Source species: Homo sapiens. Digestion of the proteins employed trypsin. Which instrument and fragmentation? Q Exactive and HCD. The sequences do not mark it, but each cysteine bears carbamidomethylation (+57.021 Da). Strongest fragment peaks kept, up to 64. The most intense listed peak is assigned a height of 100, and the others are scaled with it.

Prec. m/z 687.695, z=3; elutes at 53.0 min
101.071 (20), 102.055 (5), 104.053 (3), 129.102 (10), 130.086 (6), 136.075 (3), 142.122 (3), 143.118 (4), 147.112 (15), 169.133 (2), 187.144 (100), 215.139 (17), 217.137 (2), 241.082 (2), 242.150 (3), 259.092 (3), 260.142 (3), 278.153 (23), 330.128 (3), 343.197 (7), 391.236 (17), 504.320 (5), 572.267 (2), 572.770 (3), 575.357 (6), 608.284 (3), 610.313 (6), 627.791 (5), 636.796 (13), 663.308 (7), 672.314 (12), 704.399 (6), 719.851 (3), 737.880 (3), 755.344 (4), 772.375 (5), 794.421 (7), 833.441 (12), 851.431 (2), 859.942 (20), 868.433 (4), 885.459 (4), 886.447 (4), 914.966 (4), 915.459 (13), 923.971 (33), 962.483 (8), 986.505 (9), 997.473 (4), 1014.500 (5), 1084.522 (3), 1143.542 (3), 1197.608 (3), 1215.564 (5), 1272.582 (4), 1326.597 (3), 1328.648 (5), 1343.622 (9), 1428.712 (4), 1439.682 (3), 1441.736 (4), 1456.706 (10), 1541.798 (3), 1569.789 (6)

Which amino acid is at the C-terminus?
Residue: lysine (K).

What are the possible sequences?
TLQMLRENLEEEAIIMK (99%)

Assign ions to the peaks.
147.112 y1 | 278.153 y2 | 391.236 y3 | 504.320 y4 | 575.357 y5 | 704.399 y6 | 833.441 y7 | 962.483 y8 | 737.880 y12(2+) | 794.421 y13(2+) | 859.942 y14(2+) | 923.971 y15(2+) | 215.139 b2 | 343.197 b3 | 986.505 b8 | 129.102 y1-H2O | 130.086 y1-NH3 | 260.142 y2-H2O | 851.431 y14-NH3(2+) | 914.966 y15-H2O(2+) | 915.459 y15-NH3(2+) | 187.144 a2 | 241.082 int. EE-H2O | 242.150 int. LQ | 259.092 int. EE | 330.128 int. EEA | 101.071 imm(Q) | 102.055 imm(E) | 104.053 imm(M)